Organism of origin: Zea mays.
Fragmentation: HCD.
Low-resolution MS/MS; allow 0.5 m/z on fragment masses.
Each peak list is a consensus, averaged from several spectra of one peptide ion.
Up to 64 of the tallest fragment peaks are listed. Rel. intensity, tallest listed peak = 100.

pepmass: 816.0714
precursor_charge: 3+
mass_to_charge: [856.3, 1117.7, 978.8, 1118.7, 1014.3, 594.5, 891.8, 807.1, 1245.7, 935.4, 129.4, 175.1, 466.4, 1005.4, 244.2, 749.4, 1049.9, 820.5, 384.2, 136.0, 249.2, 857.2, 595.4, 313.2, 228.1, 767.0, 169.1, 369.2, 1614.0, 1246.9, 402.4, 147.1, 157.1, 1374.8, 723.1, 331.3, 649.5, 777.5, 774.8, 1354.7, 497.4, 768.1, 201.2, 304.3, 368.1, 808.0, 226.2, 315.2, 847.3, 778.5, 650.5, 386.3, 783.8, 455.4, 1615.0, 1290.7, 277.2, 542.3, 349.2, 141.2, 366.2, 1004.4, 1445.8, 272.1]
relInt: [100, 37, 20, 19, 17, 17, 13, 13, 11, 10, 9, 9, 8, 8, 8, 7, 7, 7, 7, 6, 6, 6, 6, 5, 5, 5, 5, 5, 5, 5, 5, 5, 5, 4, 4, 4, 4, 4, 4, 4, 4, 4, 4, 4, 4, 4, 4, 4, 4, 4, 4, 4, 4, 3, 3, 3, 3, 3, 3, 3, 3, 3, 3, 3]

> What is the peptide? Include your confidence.
- SSSSAASSAPPAAEKPTVAPFGSWR (prob. 0.99)

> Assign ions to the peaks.
147.1 (a2); 175.1 (y1 or b2); 244.2 (b3-H2O); 331.3 (b4-H2O); 349.2 (b4); 749.4 (y6); 820.5 (y7); 856.3 (y16(2+)); 891.8 (y17(2+)); 935.4 (y18(2+)); 978.8 (y19(2+)); 1005.4 (y20-H2O(2+) or y20-NH3(2+)); 1014.3 (y20(2+)); 1049.9 (y21(2+)); 1117.7 (y10); 1118.7 (y10 13C); 1245.7 (y11); 1246.9 (y11 13C); 1374.8 (y12); 1445.8 (y13); 1614.0 (y15); 1615.0 (y15 13C)

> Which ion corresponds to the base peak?
Ion y16(2+) is the peak at m/z 856.3: the last 16 residues (PPAAEKPTVAPFGSWR), charge 2+.

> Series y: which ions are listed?
y6, y7, y10, y11, y12, y13, y15, y16, y17, y18, y19, y20 and y21.

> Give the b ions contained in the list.
b4.

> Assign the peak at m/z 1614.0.
For m/z 1614.0, the assignment is y15: the last 15 residues (PAAEKPTVAPFGSWR), charge 1+.